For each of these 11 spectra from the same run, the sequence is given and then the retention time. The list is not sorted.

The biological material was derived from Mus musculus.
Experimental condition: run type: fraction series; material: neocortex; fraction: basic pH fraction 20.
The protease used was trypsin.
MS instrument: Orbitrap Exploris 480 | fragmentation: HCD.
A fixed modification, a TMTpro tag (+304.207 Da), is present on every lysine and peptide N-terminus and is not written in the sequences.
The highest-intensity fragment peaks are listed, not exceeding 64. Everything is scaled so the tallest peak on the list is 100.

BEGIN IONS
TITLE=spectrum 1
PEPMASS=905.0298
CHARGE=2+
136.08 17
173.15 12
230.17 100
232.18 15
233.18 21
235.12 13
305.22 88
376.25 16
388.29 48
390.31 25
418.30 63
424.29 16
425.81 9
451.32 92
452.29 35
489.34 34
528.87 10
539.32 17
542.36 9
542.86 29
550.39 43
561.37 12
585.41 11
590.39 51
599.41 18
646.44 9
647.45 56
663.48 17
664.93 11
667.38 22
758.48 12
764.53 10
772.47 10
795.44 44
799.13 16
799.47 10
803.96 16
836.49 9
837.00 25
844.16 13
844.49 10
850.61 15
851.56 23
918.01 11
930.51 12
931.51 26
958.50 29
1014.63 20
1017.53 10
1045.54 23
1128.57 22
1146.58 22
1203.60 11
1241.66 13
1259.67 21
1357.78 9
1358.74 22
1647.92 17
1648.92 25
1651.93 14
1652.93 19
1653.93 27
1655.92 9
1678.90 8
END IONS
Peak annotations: y1 = 451.32, y2 = 550.39, y3 = 663.48, y4 = 764.53, y5 = 851.56, y6 = 1014.63, y9 = 1357.78, b1 = 452.29, b2 = 539.32, b3 = 667.38, b4 = 795.44, b5 = 958.50, b6 = 1045.54, b7 = 1146.58, b8 = 1259.67, b9 = 1358.74, b7-18 = 1128.57, b8-18 = 1241.66, a1 = 424.29, a5 = 930.51, immonium Y = 136.08, tag ion = 305.22
Plausible peptides:
1) FSQQYSTIVK (99%)
Eluted at 88.4 min

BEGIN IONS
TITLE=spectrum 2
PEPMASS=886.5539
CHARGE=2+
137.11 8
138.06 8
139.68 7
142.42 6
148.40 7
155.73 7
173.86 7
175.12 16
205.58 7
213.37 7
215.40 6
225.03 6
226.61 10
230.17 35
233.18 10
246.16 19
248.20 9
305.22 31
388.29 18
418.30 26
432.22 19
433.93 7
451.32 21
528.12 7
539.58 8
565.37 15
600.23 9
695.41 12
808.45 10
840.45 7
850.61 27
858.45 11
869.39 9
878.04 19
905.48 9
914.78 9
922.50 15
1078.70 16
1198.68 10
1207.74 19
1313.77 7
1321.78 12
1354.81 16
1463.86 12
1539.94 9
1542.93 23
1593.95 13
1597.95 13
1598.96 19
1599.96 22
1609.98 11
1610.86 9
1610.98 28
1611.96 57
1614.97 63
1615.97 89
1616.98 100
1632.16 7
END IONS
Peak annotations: y1 = 451.32, y2 = 565.37, y4 = 808.45, y5 = 922.50, y6 = 1354.81, b1 = 418.30, b2 = 850.61, b4 = 1078.70, b5 = 1207.74, b6 = 1321.78, y5-17 = 905.48, prec-17^2 = 878.04, tag ion = 305.22
Plausible peptides:
1) IKNNENK (98%)
Eluted at 31.8 min

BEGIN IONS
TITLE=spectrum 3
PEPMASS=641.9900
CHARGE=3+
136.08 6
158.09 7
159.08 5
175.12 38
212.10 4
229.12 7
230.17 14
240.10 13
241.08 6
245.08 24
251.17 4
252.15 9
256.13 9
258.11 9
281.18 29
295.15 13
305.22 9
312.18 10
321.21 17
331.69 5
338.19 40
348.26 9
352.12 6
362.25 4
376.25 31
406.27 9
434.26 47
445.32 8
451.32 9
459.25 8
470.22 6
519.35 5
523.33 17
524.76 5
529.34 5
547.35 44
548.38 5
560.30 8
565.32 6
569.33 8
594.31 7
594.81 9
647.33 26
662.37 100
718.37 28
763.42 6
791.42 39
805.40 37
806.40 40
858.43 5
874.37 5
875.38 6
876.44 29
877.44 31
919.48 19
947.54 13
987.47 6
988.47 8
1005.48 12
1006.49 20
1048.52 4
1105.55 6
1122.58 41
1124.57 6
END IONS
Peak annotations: y1 = 175.12, y2 = 312.18, y3 = 459.25, y4 = 560.30, y5 = 647.33, y6 = 718.37, y7 = 805.40, y8 = 876.44, y9 = 1005.48, b1 = 434.26, b2 = 547.35, b3 = 662.37, b4 = 791.42, b5 = 919.48, b6 = 1048.52, y1-17 = 158.09, y2-17 = 295.15, y8-18 = 858.43, y9-18 = 987.47, b2-18 = 529.34, a1 = 406.27, a2 = 519.35, a4 = 763.42, internal AS = 159.08, internal ID = 229.12, internal EQ-18 = 240.10, internal DE = 245.08, internal EQ = 258.11, tag ion = 305.22, y8 iso1 = 877.44
Plausible peptides:
1) EIDEQEASASTFHR (99%)
Eluted at 44.2 min

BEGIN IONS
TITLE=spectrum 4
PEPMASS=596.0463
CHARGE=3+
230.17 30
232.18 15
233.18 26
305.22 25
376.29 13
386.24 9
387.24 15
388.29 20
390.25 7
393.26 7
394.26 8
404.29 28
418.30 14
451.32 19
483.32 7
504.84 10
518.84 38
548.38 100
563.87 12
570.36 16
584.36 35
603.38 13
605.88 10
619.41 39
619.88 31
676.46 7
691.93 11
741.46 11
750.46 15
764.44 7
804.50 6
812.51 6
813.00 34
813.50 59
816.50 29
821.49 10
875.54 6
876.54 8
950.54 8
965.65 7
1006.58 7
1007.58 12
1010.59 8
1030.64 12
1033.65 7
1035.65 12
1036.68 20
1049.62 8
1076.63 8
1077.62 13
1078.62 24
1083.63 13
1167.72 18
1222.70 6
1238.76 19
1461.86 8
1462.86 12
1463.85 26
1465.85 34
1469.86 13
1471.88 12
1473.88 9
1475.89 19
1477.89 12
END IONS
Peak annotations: y1 = 451.32, y2 = 548.38, y3 = 619.41, y4 = 750.46, y5 = 821.49, y6 = 950.54, y7^2 = 691.93, b1 = 404.29, b3 = 965.65, b3^2 = 483.32, b4 = 1036.68, b4^2 = 518.84, b5 = 1167.72, b5^2 = 584.36, b6 = 1238.76, b6^2 = 619.88, a1 = 376.29, internal KEAM = 764.44, tag ion = 305.22
Plausible peptides:
1) VKEAMAPK (99%)
Eluted at 54.0 min

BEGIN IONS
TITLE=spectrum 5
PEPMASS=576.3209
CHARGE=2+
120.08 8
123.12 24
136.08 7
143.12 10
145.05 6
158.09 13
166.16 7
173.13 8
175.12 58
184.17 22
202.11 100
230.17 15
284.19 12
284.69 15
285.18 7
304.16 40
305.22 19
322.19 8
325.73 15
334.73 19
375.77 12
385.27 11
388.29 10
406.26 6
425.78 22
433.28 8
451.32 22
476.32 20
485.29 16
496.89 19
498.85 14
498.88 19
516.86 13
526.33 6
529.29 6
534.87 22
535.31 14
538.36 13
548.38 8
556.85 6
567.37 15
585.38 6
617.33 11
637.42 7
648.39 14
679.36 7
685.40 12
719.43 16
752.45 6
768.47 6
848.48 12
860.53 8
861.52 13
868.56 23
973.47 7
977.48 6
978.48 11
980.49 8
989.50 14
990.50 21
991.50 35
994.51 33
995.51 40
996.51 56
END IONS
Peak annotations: y1 = 175.12, y2 = 304.16, y5 = 617.33, b1 = 406.26, b2 = 535.31, b3 = 648.39, b4 = 719.43, b5 = 848.48, y1-17 = 158.09, tag ion = 305.22
Plausible peptides:
1) TEIAEER (98%)
Eluted at 22.6 min

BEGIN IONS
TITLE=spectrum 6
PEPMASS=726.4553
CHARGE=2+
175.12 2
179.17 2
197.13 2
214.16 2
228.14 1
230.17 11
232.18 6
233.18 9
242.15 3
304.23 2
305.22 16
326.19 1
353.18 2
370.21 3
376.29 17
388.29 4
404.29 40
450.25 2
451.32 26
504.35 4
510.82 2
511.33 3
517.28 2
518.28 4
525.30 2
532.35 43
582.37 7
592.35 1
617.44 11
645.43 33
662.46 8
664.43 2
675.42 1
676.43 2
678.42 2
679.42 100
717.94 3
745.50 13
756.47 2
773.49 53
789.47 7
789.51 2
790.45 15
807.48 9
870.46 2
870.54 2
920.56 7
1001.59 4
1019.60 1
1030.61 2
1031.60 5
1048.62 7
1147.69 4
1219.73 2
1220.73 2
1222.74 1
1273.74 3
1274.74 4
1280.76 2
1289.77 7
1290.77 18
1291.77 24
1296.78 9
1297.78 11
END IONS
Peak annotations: y1 = 451.32, y2 = 582.37, y3 = 679.42, y4 = 807.48, y5 = 920.56, y6 = 1048.62, b1 = 404.29, b2 = 532.35, b3 = 645.43, b4 = 773.49, b5 = 870.54, b6 = 1001.59, y4-18 = 789.47, y4-17 = 790.45, y6-17 = 1031.60, b4-17 = 756.47, a1 = 376.29, a2 = 504.35, a3 = 617.44, a4 = 745.50, prec-17^2 = 717.94, internal QL-28 = 214.16, internal QL = 242.15, internal QLQ = 370.21, tag ion = 305.22
Plausible peptides:
1) VQLQPMK (99%)
Eluted at 75.4 min

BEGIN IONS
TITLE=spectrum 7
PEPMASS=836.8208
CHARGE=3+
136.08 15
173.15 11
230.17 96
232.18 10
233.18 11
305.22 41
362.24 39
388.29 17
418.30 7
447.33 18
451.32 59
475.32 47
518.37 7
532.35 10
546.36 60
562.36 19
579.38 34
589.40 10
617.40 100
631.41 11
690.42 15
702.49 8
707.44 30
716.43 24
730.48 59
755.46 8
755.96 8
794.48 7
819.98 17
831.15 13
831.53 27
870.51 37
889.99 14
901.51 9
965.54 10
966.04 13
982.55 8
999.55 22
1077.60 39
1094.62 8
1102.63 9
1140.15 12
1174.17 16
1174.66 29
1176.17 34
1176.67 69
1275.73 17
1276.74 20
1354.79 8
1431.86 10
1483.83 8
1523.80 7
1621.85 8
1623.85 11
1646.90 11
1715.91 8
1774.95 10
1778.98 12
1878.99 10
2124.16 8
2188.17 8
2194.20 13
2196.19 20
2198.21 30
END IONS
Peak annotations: y1 = 451.32, y2 = 579.38, y3 = 707.44, y4 = 870.51, y5 = 999.55, y6 = 1431.86, y6^2 = 716.43, y9 = 1778.98, y9^2 = 889.99, b1 = 362.24, b2 = 475.32, b3 = 546.36, b4 = 617.40, b5 = 730.48, b6 = 831.53, b8 = 1077.60, b9^2 = 755.46, b10^2 = 819.98, b11^2 = 901.51, b12^2 = 965.54, y2-17 = 562.36, y3-17 = 690.42, a2 = 447.33, a3 = 518.37, a4 = 589.40, a5 = 702.49, prec-17^3 = 831.15, immonium Y = 136.08, tag ion = 305.22, b9^2 iso1 = 755.96, b12^2 iso1 = 966.04
Plausible peptides:
1) GLAAITMDKEYQQK (99%)
Probable co-eluting peptide: INVYYNEATGNKYVPR (3+, m/z 837.13): b2 = 532.35, b3 = 631.41, b4 = 794.48, y12 = 1715.91, y13 = 1878.99
Eluted at 88.8 min

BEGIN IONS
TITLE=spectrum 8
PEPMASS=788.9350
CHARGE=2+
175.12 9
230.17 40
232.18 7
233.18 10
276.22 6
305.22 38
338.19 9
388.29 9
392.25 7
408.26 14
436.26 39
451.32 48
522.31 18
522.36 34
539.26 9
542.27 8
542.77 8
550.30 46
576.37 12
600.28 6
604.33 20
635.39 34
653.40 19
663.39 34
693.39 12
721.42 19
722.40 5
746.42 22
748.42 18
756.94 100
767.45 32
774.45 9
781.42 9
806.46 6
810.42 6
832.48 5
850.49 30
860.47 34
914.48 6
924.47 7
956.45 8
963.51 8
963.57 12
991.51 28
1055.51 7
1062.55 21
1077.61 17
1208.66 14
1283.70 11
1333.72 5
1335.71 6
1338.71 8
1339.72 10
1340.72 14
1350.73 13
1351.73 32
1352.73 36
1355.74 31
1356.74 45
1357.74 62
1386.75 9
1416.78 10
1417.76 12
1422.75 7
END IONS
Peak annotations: y1 = 451.32, y2 = 522.36, y3 = 653.40, y4 = 767.45, y5 = 914.48, b1 = 436.26, b2 = 550.30, b3 = 663.39, b4 = 810.42, b5 = 924.47, b6 = 1055.51, y5-64 = 850.49, y6-64 = 963.57, y7-64 = 1077.61, b4-64 = 746.42, b5-64 = 860.47, b6-64 = 991.51, b7-64 = 1062.55, a1 = 408.26, a2 = 522.31, a3 = 635.39, prec-64^2 = 756.94, tag ion = 305.22
Plausible peptides:
1) MNLM[Oxidation]NMAK (99%)
Eluted at 78.2 min

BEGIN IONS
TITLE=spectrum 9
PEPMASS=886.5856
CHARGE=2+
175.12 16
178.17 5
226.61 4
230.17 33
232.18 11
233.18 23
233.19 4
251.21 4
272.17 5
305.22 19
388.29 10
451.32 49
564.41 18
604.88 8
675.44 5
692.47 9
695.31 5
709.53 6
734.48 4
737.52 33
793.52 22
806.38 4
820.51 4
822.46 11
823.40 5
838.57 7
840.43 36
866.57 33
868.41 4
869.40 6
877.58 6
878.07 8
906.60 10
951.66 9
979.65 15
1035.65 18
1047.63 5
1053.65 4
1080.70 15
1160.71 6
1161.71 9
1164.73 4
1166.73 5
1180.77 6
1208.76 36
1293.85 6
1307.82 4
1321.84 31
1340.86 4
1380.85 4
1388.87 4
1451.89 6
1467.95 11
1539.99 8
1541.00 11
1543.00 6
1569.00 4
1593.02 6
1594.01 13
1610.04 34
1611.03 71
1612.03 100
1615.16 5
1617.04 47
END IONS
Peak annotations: y1 = 451.32, y2 = 564.41, y3 = 692.47, y4 = 793.52, y5 = 906.60, y6 = 1035.65, b1 = 737.52, b2 = 866.57, b3 = 979.65, b4 = 1080.70, b5 = 1208.76, b5^2 = 604.88, b6 = 1321.84, y3-17 = 675.44, a1 = 709.53, a2 = 838.57, a3 = 951.66, a5 = 1180.77, a6 = 1293.85, prec-18^2 = 877.58, prec-17^2 = 878.07, tag ion = 305.22
Plausible peptides:
1) KELTQIK (99%)
Eluted at 62.1 min

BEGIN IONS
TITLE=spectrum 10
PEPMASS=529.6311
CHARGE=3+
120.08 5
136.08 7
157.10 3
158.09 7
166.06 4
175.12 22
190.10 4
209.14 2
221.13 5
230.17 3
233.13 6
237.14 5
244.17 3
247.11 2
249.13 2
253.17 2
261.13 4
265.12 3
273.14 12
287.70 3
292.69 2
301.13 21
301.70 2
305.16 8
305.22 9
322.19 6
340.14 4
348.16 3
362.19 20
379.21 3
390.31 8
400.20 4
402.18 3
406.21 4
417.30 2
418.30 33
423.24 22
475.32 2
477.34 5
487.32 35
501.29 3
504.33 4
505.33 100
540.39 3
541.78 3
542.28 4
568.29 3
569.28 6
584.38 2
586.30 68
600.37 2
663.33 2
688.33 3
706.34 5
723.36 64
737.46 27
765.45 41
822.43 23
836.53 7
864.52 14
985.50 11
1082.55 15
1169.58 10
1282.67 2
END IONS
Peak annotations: y1 = 175.12, y2 = 322.19, y3 = 423.24, y4 = 586.30, y5 = 723.36, y5^2 = 362.19, y6 = 822.43, y7 = 985.50, y8 = 1082.55, y8^2 = 541.78, y9 = 1169.58, b1 = 418.30, b2 = 505.33, b4 = 765.45, b5 = 864.52, b6^2 = 501.29, y1-17 = 158.09, y2-17 = 305.16, y3-17 = 406.21, y4-18 = 568.29, y4-17 = 569.28, y5-17 = 706.34, b2-18 = 487.32, b3-18 = 584.38, a1 = 390.31, a2 = 477.34, a4 = 737.46, a5 = 836.53, internal VH-28 = 209.14, internal TF-28 = 221.13, internal PY-28 = 233.13, internal VH = 237.14, internal YT-18 = 247.11, internal TF = 249.13, internal PY = 261.13, internal YT = 265.12, internal HY-28 = 273.14, internal HY = 301.13, internal SPY = 348.16, internal YVH = 400.20, internal HYT = 402.18, immonium F = 120.08, immonium Y = 136.08, tag ion = 305.22
Plausible peptides:
1) LSPYVHYTFR (99%)
Eluted at 79.5 min

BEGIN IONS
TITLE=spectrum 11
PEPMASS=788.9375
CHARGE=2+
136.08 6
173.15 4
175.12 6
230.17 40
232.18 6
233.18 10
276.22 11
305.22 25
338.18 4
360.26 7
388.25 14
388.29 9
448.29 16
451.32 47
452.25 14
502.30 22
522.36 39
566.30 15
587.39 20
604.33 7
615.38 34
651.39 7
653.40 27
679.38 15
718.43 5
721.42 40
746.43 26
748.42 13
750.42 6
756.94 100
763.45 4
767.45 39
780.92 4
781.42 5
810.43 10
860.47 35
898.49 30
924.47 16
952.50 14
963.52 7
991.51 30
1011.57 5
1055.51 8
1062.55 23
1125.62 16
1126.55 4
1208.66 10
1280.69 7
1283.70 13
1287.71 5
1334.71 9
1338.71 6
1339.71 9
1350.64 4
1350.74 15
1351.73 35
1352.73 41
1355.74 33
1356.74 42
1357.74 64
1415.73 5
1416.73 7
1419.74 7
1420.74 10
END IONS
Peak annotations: y1 = 451.32, y2 = 522.36, y3 = 653.40, y4 = 767.45, y5 = 898.49, y6 = 1011.57, y7 = 1125.62, b1 = 452.25, b2 = 566.30, b3 = 679.38, b4 = 810.43, b5 = 924.47, b6 = 1055.51, b7 = 1126.55, y4-17 = 750.42, b2-64 = 502.30, b3-64 = 615.38, b4-64 = 746.43, b5-64 = 860.47, b6-64 = 991.51, b7-64 = 1062.55, a3 = 651.39, prec-64^2 = 756.94, tag ion = 305.22
Plausible peptides:
1) M[Oxidation]NLMNMAK (99%)
Eluted at 78.5 min